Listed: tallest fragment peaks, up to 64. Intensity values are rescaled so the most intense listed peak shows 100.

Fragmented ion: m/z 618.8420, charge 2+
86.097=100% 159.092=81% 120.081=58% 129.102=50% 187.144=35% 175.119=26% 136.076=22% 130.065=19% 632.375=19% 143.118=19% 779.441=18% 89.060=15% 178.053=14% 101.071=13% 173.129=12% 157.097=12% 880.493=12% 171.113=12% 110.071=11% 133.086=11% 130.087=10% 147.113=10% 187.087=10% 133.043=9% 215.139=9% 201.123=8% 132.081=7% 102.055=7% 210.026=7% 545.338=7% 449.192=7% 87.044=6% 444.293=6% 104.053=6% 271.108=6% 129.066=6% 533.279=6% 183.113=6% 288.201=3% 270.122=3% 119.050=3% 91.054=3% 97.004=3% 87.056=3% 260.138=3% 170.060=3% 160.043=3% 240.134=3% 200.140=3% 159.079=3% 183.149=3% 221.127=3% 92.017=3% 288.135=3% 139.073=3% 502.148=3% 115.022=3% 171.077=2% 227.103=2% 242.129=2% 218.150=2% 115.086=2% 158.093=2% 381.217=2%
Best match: KGSNAFSEKIR
How sure: firm
Modified residues: none | Chemical formula: C53H89N17O17 | Mass error: +5.8 ppm | Share of listed intensity explained: 32% | Bonds covered: 5 of 10 | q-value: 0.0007 | Observed mass: 1235.669 Da
Fragment ions:
86.097=100% [immonium L/I] 159.092=81% [?] 120.081=58% [immonium F] 129.102=50% [?] 187.144=35% [?] 175.119=26% [y1] 136.076=22% [?] 130.065=19% [?] 632.375=19% [y5] 143.118=19% [?] 779.441=18% [y6] 89.060=15% [?] 178.053=14% [?] 101.071=13% [?] 173.129=12% [?] 157.097=12% [?] 880.493=12% [?] 171.113=12% [?] 110.071=11% [?] 133.086=11% [?] 130.087=10% [?] 147.113=10% [?] 187.087=10% [?] 133.043=9% [?] 215.139=9% [?] 201.123=8% [?] 132.081=7% [?] 102.055=7% [immonium E] 210.026=7% [?] 545.338=7% [y4] 449.192=7% [?] 87.044=6% [?] 444.293=6% [?] 104.053=6% [?] 271.108=6% [?] 129.066=6% [?] 533.279=6% [?] 183.113=6% [?] 288.201=3% [y2] 270.122=3% [?] 119.050=3% [?] 91.054=3% [?] 97.004=3% [?] 87.056=3% [immonium N] 260.138=3% [?] 170.060=3% [?] 160.043=3% [?] 240.134=3% [?] 200.140=3% [?] 159.079=3% [?] 183.149=3% [?] 221.127=3% [?] 92.017=3% [?] 288.135=3% [?] 139.073=3% [?] 502.148=3% [?] 115.022=3% [?] 171.077=2% [?] 227.103=2% [?] 242.129=2% [?] 218.150=2% [?] 115.086=2% [?] 158.093=2% [y1-NH3] 381.217=2% [y6-H2O++]

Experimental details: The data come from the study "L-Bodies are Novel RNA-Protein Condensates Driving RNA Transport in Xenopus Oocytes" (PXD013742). Derived from Xenopus laevis. Sample conditions: material: oocyte lysate, cross-linked, size-exclusion void-volume fractions; time: stage II oocyte. The digestion used trypsin. MS instrument: Q Exactive.